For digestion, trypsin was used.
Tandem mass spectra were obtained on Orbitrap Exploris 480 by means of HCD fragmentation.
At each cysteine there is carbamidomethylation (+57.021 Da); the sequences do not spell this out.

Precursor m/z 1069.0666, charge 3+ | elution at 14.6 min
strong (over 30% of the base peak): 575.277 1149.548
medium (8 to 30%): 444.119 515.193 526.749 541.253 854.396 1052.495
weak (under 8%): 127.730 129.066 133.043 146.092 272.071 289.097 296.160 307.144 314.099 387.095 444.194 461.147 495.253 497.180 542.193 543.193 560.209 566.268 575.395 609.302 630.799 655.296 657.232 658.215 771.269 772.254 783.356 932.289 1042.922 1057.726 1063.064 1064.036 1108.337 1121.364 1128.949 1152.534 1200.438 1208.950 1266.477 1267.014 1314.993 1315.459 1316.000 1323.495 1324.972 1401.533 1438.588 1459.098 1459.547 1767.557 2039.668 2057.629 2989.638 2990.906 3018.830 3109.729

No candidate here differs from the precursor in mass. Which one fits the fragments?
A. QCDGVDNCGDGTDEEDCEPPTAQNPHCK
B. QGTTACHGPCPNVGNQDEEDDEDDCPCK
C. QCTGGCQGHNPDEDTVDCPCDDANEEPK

Best fit: A
Matched b and y ions: 20 for A, 1 for B and 1 for C.

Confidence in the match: firm, 99%
Peaks accounted for:
133.043 → immonium C(cam)
272.071 → b2-NH3
289.097 → b2
296.160 → int PPT
307.144 → y2
387.095 → b3-NH3
444.119 → b4-NH3
444.194 → y3
461.147 → b4
495.253 → int PPTAQ
526.749 → y9²⁺
541.253 → y4
542.193 → b5-H2O
543.193 → b5-NH3
560.209 → b5
566.268 → y10-H2O²⁺
575.277 → y10²⁺
609.302 → int PPTAQN
630.799 → y11-H2O²⁺
655.296 → y5
657.232 → b6-H2O
658.215 → b6-NH3
771.269 → b7-H2O
772.254 → b7-NH3
783.356 → y6
854.396 → y7
932.289 → b8-NH3
1042.922 → y18²⁺
1052.495 → y9
1063.064 → parent-H2O³⁺
1121.364 → b10
1128.949 → y20²⁺
1149.548 → y10
1200.438 → y21-NH3²⁺
1208.950 → y21²⁺
1314.993 → y23-NH3²⁺
1323.495 → y23²⁺
1401.533 → y25²⁺
1767.557 → b16